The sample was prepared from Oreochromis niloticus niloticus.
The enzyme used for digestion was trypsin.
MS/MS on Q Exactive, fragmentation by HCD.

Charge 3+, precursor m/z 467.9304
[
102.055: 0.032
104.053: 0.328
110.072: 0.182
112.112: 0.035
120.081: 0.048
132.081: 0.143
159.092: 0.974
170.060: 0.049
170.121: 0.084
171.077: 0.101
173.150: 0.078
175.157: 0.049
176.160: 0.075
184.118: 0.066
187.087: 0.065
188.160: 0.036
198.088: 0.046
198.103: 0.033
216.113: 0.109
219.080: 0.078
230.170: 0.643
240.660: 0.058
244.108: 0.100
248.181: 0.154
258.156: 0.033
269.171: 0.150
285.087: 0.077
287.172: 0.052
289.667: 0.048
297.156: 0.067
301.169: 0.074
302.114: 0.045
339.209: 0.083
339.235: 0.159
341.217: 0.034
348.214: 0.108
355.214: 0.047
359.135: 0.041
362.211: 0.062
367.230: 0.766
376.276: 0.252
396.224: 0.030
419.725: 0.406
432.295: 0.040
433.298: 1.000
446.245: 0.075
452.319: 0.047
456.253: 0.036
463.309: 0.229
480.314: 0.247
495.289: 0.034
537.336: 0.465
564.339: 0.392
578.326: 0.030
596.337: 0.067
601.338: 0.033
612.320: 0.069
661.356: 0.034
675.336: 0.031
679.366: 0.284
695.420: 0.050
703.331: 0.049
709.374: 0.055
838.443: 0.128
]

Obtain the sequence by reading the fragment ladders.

The neutral mass calculated from the precursor m/z 467.9304 and charge 3+ is 1400.769 Da.

y series | from C-terminus | start H2O + H+ (19.018):
y1 376.276: +357.258 = K(+229.16)
y2 433.298: +57.022 = G
y3 564.339: +131.041 = M
y4 679.366: +115.027 = D
Delta (MH+ - last y): 722.41 = residues not identified by this step

b series, reading in from the N-terminus, initial value a proton (1.007):
b1 367.230: +366.223 = H with the terminal +229.16
b2 480.314: +113.084 = L/I
b3 537.336: +57.022 = G
b5 838.443: +301.107 = a gap that could be D + W
The whole peptide (MH+ - H2O) lies 545.32 above the last b ion, matching residues not identified by this step

The complement of y 679.366 lies 186.08 from b 537.336: W

[TMT6plex]-HLGWDMGK[TMT6plex] matches; calculated mass 1400.764 Da. The mass differences alone cannot distinguish L from I.

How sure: 99%
Explained peaks: imm M (104.05), imm H (110.07), imm W (159.09), b1^2 (184.12), int. GW-CO (216.11), cleaved tag (230.17), b2^2 (240.66), int. GW (244.11), b3^2 (269.17), int. WD (302.11), a1 (339.24), int. GWD (359.14), b4^2 (362.21), b1 (367.23), y1 (376.28), b5^2 (419.73), y2 (433.30), a2 (452.32), b2 (480.31), b3 (537.34), y3 (564.34), y4-H2O (661.36), y4 (679.37), b5 (838.44)